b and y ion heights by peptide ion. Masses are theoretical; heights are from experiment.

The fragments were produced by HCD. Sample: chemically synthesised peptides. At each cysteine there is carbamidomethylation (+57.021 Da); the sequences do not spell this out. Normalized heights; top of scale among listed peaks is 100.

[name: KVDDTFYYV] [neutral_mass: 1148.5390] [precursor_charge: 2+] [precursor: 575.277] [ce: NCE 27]
118.086 (23) [y1]  281.150 (49) [y2]  343.198 (3) [b3]  435.206 (2) [b7++]  458.225 (3) [b4]  559.272 (5) [b5]  706.341 (39) [b6]  869.404 (100) [b7]  1032.467 (37) [b8]

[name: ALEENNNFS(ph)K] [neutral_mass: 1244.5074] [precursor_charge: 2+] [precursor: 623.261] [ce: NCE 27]
147.113 (7) [y1]  185.128 (100) [b2]  314.111 (12) [y2]  314.171 (25) [b3]  402.158 (1) [y6++]  443.214 (8) [b4]  461.180 (5) [y3]  531.200 (8) [y8++]  557.257 (14) [b5]  575.223 (9) [y4]
587.742 (9) [y9++]  689.265 (14) [y5]  785.342 (2) [b7]  803.308 (31) [y6]  932.351 (32) [y7]  1061.394 (65) [y8]

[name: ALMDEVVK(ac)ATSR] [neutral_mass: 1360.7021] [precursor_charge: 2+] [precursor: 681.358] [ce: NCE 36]
175.119 (13) [y1]  185.128 (44) [b2]  262.151 (10) [y2]  316.169 (1) [b3]  352.208 (1) [y6++]  363.199 (13) [y3]  431.196 (5) [b4]  434.236 (32) [y4]  560.238 (3) [b5]  604.341 (62) [y5]
703.410 (100) [y6]  802.478 (53) [y7]  931.521 (41) [y8]  1046.548 (81) [y9]  1177.588 (49) [y10]

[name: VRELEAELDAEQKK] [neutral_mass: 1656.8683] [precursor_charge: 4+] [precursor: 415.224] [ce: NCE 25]
147.113 (7) [y1]  193.113 (4) [b3++]  249.655 (3) [b4++]  256.177 (7) [b2]  275.208 (4) [y2]  302.177 (17) [y5++]  314.177 (18) [b5++]  344.517 (7) [y9+++]  349.695 (3) [b6++]  359.690 (22) [y6++]
385.219 (47) [b3]  403.266 (6) [y3]  414.217 (1) [b7++]  416.232 (67) [y7++]  480.753 (38) [y8++]  498.303 (68) [b4]  516.272 (100) [y9++]  520.274 (8) [y13+++]  528.272 (8) [b9++]  532.309 (9) [y4]
580.793 (17) [y10++]  603.346 (21) [y5]  627.346 (42) [b5]  698.383 (13) [b6]  718.373 (33) [y6]  827.426 (4) [b7]  831.457 (19) [y7]  960.500 (2) [y8]

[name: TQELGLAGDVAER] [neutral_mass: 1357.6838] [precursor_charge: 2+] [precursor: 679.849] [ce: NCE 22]
175.119 (3) [y1]  230.114 (64) [b2]  304.162 (5) [y2]  359.156 (54) [b3]  375.199 (10) [y3]  472.240 (37) [b4]  474.267 (7) [y4]  529.262 (11) [b5]  565.296 (7) [y11++]  589.294 (8) [y5]
629.325 (4) [y12++]  642.346 (26) [b6]  646.315 (76) [y6]  713.383 (28) [b7]  717.353 (78) [y7]  770.404 (2) [b8]  830.437 (24) [y8]  885.431 (3) [b9]  887.458 (100) [y9]  984.500 (5) [b10]
1000.542 (42) [y10]  1129.585 (63) [y11]

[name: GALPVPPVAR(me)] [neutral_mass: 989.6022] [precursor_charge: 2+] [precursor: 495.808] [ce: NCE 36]
129.066 (3) [b2]  189.135 (8) [y1]  242.150 (6) [b3]  260.172 (1) [y2]  277.176 (100) [y5++]  339.203 (3) [b4]  359.240 (2) [y3]  456.293 (26) [y4]  553.346 (94) [y5]  652.414 (8) [y6]
749.467 (69) [y7]

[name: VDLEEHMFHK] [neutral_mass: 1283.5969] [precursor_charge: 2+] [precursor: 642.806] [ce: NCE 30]
147.113 (45) [y1]  215.103 (44) [b2]  284.172 (32) [y2]  328.187 (20) [b3]  350.173 (4) [y5++]  414.695 (8) [y6++]  431.240 (28) [y3]  457.229 (9) [b4]  479.216 (11) [y7++]  535.758 (100) [y8++]
562.281 (29) [y4]  569.753 (13) [b9++]  593.271 (91) [y9++]  699.340 (44) [y5]  723.331 (22) [b6]  828.382 (52) [y6]  854.371 (24) [b7]  957.425 (56) [y7]  1001.440 (27) [b8]  1070.509 (32) [y8]
1138.499 (16) [b9]  1185.536 (24) [y9]

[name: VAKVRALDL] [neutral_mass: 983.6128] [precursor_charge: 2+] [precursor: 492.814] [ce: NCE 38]
132.102 (27) [y1]  171.113 (16) [b2]  247.129 (18) [y2]  277.692 (3) [b5++]  299.208 (5) [b3]  313.211 (2) [b6++]  398.276 (3) [b4]  407.761 (22) [y7++]  427.266 (6) [b8++]  443.279 (17) [y8++]
554.377 (4) [b5]  587.351 (29) [y5]  625.414 (4) [b6]  686.420 (100) [y6]  738.498 (4) [b7]  814.515 (91) [y7]  853.525 (17) [b8]  885.552 (79) [y8]

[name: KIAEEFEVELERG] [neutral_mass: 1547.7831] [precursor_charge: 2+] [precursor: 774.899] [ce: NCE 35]
232.140 (20) [y2]  242.186 (18) [b2]  313.223 (8) [b3]  361.183 (8) [y3]  442.266 (4) [b4]  474.267 (29) [y4]  571.309 (4) [b5]  603.310 (16) [y5]  702.378 (39) [y6]  718.377 (4) [b6]
831.421 (27) [y7]  847.420 (2) [b7]  978.489 (55) [y8]  1107.532 (45) [y9]  1236.574 (33) [y10]  1307.611 (100) [y11]  1420.695 (20) [y12]